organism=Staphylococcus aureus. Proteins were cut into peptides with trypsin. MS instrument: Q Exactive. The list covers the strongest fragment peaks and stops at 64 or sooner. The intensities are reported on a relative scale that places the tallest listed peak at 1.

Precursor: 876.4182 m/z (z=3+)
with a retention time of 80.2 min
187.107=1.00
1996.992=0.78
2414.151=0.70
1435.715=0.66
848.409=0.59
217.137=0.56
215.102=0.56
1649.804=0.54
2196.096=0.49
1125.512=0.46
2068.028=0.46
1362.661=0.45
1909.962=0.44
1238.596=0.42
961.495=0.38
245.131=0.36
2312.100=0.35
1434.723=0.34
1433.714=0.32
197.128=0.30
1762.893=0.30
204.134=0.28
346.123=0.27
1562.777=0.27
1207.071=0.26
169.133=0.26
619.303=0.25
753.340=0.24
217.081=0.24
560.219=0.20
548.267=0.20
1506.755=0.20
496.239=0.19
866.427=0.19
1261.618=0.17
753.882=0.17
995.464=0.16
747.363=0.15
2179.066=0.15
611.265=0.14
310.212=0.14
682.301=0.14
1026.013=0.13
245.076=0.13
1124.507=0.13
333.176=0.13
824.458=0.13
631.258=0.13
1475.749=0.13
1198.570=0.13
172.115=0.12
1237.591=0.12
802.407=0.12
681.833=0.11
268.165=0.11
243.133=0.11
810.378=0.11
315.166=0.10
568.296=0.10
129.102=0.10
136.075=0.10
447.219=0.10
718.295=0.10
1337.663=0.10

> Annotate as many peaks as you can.
187.107 a2, 1996.992 y18, 848.409 y8, 215.102 b2, 1649.804 y15, 2068.028 y19, 1362.661 y12, 1909.962 y17, 961.495 y9, 2312.100 y21, 1762.893 y16, 204.134 y2, 346.123 internal-TDE, 1562.777 y14, 1207.071 y22^2+, 619.303 y6, 217.081 internal-TD, 560.219 b5, 548.267 y5, 1261.618 y11, 747.363 y7, 2179.066 y20-18, 1026.013 y19-17^2+, 245.076 internal-DE, 333.176 y3, 631.258 b6, 1475.749 y13, 1198.570 y22-17^2+, 681.833 y12^2+, 315.166 y3-18, 129.102 y1-18, 136.075 immonium Y, 447.219 y4

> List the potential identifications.
DVTDEASFLSSITYHITQATNEGK (secure)
Likely co-fragmented peptide: MIAPVLEELAADYEGK, 2+, precursor 874.94. Ions: 245.131 b2, 496.239 y4, 611.265 y5, 682.301 y6, 753.340 y7, 866.427 y8, 995.464 y9, 1124.507 y10, 1237.591 y11, 1433.714 y13